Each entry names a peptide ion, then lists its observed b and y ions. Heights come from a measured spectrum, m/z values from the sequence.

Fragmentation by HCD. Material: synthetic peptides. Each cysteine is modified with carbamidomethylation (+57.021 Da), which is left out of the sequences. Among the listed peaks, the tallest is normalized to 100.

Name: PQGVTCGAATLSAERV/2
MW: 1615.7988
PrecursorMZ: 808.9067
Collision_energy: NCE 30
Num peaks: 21
226.119 91 b2
274.187 12 y2
283.140 75 b3
382.208 65 b4
474.267 11 y4
483.256 13 b5
561.299 27 y5
643.287 8 b6
674.383 18 y6
750.367 8 b15²⁺
760.380 10 y15²⁺
771.345 7 b8
775.431 34 y7
842.383 6 b9
846.468 37 y8
917.505 17 y9
974.527 60 y10
1134.557 51 y11
1235.605 100 y12
1334.673 14 y13
1391.695 67 y14

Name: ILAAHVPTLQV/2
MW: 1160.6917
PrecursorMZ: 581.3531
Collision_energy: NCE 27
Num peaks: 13
118.086 21 y1
227.175 34 b2
246.145 31 y2
359.229 10 y3
402.242 15 b8²⁺
506.309 20 b5
522.814 9 b10²⁺
557.329 14 y5
605.377 100 b6
803.477 71 b8
916.561 65 b9
935.531 24 y9
1044.620 20 b10

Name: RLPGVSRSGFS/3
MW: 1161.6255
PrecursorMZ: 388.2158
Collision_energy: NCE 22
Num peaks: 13
106.050 26 y1
253.118 3 y2
270.192 5 b2
383.738 6 b7²⁺
424.267 43 b4
427.254 1 b8²⁺
455.764 31 b9²⁺
523.335 6 b5
529.299 100 b10²⁺
553.273 3 y5
640.305 31 y6
739.373 1 y7
796.395 2 y8

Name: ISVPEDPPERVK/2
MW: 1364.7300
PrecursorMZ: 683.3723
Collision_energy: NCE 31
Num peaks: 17
147.113 2 y1
201.123 9 b2
363.219 11 y6²⁺
402.282 2 y3
420.732 2 y7²⁺
485.254 1 y8²⁺
533.780 69 y9²⁺
583.314 8 y10²⁺
626.830 3 y11²⁺
628.378 5 y5
641.314 4 b6
725.430 100 y6
840.457 7 y7
969.500 4 y8
1066.553 31 y9
1165.621 1 y10
1252.653 1 y11

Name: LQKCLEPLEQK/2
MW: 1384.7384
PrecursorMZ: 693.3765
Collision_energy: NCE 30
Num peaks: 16
147.113 17 y1
242.150 63 b2
275.171 22 y2
370.245 3 b3
404.214 5 y3
530.276 17 b4
572.805 90 y9²⁺
614.351 100 y5
636.834 15 y10²⁺
643.360 5 b5
743.393 26 y6
772.402 17 b6
856.477 33 y7
1016.508 88 y8
1111.582 5 b9
1144.603 78 y9

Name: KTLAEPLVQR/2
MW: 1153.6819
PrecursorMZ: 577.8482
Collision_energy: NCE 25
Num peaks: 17
175.119 7 y1
230.150 22 b2
303.178 5 y2
343.234 9 b3
402.246 3 y3
414.271 13 b4
463.277 2 y8²⁺
513.801 6 y9²⁺
543.314 38 b5
612.383 100 y5
741.425 34 y6
753.451 3 b7
812.462 50 y7
852.519 4 b8
925.547 67 y8
980.578 4 b9
1026.594 84 y9

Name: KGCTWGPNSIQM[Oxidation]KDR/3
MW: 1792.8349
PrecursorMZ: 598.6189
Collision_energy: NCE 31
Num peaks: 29
175.119 39 y1
186.124 5 b2
283.142 4 y4²⁺
290.146 16 y2
346.154 13 b3
403.713 14 y6²⁺
418.241 20 y3
494.719 38 b9²⁺
551.261 100 b10²⁺
552.777 22 y9²⁺
565.276 40 y4
581.288 55 y10²⁺
633.281 24 b5
674.327 20 y11²⁺
690.303 71 b6
693.335 99 y5
724.851 17 y12²⁺
787.356 8 b7
804.867 33 y13²⁺
806.419 16 y6
810.369 15 b14²⁺
833.377 36 y14²⁺
893.451 19 y7
901.398 25 b8
988.431 60 b9
1007.494 12 y8
1101.515 15 b10
1104.547 10 y9
1161.568 13 y10

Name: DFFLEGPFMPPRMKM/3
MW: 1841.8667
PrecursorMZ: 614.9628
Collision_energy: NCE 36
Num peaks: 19
150.058 3 y1
263.103 59 b2
278.153 3 y2
380.204 12 y6²⁺
410.171 25 b3
445.724 3 y7²⁺
523.255 3 b4
565.295 3 y4
567.785 12 y9²⁺
596.295 16 y10²⁺
660.817 9 y11²⁺
662.348 9 y5
717.359 6 y12²⁺
759.400 100 y6
790.893 4 y13²⁺
890.441 14 y7
1037.509 6 y8
1134.562 3 y9
1191.583 4 y10

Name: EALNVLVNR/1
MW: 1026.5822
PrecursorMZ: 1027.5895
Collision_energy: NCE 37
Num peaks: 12
175.119 100 y1
201.087 53 b2
289.162 20 y2
314.171 52 b3
388.230 22 y3
428.214 93 b4
501.314 26 y4
527.282 91 b5
600.383 15 y5
640.366 21 b6
714.426 9 y6
898.547 35 y8

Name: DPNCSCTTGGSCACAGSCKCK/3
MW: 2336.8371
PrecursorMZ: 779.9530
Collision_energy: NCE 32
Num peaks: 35
213.087 29 b2
307.143 46 y2
327.130 20 b3
370.165 9 y6²⁺
405.683 17 y7²⁺
435.238 23 y3
485.699 27 y8²⁺
487.161 25 b4
521.217 11 y9²⁺
574.193 18 b5
595.269 20 y4
601.233 21 y10²⁺
644.749 14 y11²⁺
673.259 22 y12²⁺
682.301 26 y5
701.770 50 y13²⁺
734.223 11 b6
739.323 100 y6
752.294 61 y14²⁺
802.818 43 y15²⁺
810.360 96 y7
835.271 10 b7
882.833 46 y16²⁺
926.349 68 y17²⁺
936.319 18 b8
970.390 96 y8
1006.365 57 y18²⁺
1041.427 70 y9
1050.362 9 b10
1063.386 31 y19²⁺
1201.458 24 y10
1288.490 15 y11
1345.512 13 y12
1402.533 40 y13
1503.581 19 y14

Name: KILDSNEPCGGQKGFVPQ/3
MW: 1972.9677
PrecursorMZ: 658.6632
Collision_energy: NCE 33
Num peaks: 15
147.076 27 y1
242.186 2 b2
244.129 100 y2
343.198 2 y3
355.270 2 b3
470.297 4 b4
557.329 1 b5
671.372 2 b6
675.382 2 y6
742.862 2 b14²⁺
800.415 8 b7
816.396 4 b15²⁺
865.930 3 b16²⁺
1057.498 1 b9
1299.600 1 b12

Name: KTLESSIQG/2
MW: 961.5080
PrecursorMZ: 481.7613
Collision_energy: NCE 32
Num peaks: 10
204.098 37 y2
230.150 4 b2
317.182 3 y3
343.234 6 b3
404.214 1 y4
472.277 12 b4
559.309 9 b5
646.341 100 b6
759.425 61 b7
834.420 2 y8

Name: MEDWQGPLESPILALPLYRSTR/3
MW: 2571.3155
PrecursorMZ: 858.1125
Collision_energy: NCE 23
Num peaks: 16
261.090 5 b2
376.117 10 b3
446.754 2 y7²⁺
538.814 1 y9²⁺
562.197 9 b4
690.255 13 b5
700.425 2 y12²⁺
743.941 10 y13²⁺
747.277 6 b6
808.462 5 y14²⁺
913.530 38 y16²⁺
942.041 100 y17²⁺
1006.070 28 y18²⁺
1086.456 1 b9
1099.110 5 y19²⁺
1156.624 7 y20²⁺